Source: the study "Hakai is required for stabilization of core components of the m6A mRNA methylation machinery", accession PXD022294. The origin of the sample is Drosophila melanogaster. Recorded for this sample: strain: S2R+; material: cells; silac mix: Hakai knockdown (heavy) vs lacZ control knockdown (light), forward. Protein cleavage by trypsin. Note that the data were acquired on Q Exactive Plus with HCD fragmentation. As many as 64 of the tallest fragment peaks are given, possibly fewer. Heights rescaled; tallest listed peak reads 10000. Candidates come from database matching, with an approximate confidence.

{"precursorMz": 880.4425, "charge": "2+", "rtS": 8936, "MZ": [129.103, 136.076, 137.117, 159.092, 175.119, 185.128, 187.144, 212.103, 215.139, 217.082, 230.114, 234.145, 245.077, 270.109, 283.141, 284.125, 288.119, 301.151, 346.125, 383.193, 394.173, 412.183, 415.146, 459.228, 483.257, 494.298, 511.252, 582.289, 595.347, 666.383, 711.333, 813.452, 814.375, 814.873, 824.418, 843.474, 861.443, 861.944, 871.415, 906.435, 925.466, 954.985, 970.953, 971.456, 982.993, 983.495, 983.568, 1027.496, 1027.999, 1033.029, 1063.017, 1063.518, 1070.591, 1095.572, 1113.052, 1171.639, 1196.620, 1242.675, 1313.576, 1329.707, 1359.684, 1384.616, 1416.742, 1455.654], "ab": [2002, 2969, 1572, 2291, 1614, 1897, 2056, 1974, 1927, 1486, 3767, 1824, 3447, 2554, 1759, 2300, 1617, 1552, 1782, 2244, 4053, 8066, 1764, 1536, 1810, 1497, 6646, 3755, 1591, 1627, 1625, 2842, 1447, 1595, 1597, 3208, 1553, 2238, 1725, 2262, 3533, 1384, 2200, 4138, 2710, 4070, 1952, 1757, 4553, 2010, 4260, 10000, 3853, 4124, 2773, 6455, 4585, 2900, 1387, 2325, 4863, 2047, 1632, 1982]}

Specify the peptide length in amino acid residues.
The peptide is 15 residues long.

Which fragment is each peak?
1359.684 = y11, 1196.620 = y10, 1095.572 = y9, 925.466 = y7, 136.076 = immonium Y, 270.109 = b3-H2O, 383.193 = b4-H2O, 185.128 = y1, 711.333 = y5, 288.119 = b3, 824.418 = y6

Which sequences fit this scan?
EASIYTGITLSEYFR[Label:13C(6)15N(4)]
Confidence: 0.98

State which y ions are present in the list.
y1, y5, y6, y7, y9, y10 and y11.